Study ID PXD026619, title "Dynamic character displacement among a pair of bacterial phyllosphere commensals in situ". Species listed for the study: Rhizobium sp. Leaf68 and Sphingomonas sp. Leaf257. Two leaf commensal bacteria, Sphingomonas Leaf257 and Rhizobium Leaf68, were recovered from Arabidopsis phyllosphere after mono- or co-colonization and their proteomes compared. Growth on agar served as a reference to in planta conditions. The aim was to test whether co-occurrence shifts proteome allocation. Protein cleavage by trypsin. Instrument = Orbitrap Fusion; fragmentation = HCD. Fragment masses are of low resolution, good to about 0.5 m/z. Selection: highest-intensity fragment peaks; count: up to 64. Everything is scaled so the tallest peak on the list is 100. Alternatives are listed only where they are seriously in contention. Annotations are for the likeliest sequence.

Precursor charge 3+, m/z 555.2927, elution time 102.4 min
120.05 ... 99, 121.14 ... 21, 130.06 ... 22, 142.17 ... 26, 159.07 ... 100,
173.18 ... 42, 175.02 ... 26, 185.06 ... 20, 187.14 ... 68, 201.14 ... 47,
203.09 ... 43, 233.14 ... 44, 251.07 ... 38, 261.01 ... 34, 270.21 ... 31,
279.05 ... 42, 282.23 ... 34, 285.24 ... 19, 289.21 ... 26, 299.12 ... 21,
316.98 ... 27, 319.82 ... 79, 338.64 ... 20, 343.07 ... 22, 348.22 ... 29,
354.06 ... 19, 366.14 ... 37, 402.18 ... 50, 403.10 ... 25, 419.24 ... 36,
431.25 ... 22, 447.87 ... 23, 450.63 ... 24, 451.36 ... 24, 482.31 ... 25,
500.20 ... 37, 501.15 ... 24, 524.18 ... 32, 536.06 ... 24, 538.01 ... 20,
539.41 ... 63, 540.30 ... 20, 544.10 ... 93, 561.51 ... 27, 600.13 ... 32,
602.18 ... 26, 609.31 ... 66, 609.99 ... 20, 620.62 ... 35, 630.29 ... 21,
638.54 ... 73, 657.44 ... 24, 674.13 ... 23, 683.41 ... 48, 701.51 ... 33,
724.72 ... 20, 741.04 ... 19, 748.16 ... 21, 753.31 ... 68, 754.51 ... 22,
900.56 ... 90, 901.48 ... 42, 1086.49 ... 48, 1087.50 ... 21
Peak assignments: y1 +R (175.02), y2 +N (289.21), y3 +I (402.18), y4 +H (539.41), y4^2 (270.21), y5 +V (638.54), y5^2 (319.82), y6 +D (753.31), y7 +F (900.56), y7^2 (450.63), y8^2 +V (500.20), y9 +S (1086.49), y9^2 (544.10), y10^2 +M (609.31), b2 +VS (187.14), b3-18 (282.23), a2 (159.07), immonium F (120.05), y4 isotope (540.30), y7 isotope (901.48), y9 isotope (1087.50)
Likeliest peptide: VSIFMSVFDVHINR
P(correct): 0.99
Other contenders: none in contention
Monoisotopic mass: 1662.8552 Da
Precursor error: +0.6 ppm
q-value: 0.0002
Precursor neutral mass: 1662.856 Da